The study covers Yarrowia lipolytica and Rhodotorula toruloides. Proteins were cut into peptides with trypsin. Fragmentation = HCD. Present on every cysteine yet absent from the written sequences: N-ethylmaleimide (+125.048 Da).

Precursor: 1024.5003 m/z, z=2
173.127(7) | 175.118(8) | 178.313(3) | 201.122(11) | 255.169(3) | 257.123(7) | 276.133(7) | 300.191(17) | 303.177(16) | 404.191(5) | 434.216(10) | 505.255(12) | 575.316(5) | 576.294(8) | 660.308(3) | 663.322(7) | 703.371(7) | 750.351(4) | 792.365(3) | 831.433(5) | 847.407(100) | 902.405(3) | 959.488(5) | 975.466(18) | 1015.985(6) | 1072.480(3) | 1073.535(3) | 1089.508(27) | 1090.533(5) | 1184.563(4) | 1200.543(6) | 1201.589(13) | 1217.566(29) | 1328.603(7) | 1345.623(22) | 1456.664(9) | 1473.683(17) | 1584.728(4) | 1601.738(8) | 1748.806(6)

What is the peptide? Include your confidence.
SLVFQQQQNQPSSAAMGAR (almost certain)

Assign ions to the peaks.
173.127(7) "a2" | 175.118(8) "y1" | 178.313(3) "none" | 201.122(11) "b2" | 255.169(3) "none" | 257.123(7) "QQ internal" | 276.133(7) "FQ internal" | 300.191(17) "b3" | 303.177(16) "y3" | 404.191(5) "FQQ internal" | 434.216(10) "y4" | 505.255(12) "y5" | 575.316(5) "b5" | 576.294(8) "y6" | 660.308(3) "none" | 663.322(7) "y7" | 703.371(7) "b6" | 750.351(4) "y8" | 792.365(3) "y15-H2O^2" | 831.433(5) "b7" | 847.407(100) "y9" | 902.405(3) "none" | 959.488(5) "b8" | 975.466(18) "y10" | 1015.985(6) "p-NH3^2" | 1072.480(3) "y11-NH3" | 1073.535(3) "b9" | 1089.508(27) "y11" | 1090.533(5) "none" | 1184.563(4) "b10-NH3" | 1200.543(6) "y12-NH3" | 1201.589(13) "b10" | 1217.566(29) "y12" | 1328.603(7) "y13-NH3" | 1345.623(22) "y13" | 1456.664(9) "y14-NH3" | 1473.683(17) "y14" | 1584.728(4) "none" | 1601.738(8) "y15" | 1748.806(6) "y16"

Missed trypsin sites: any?
There are none.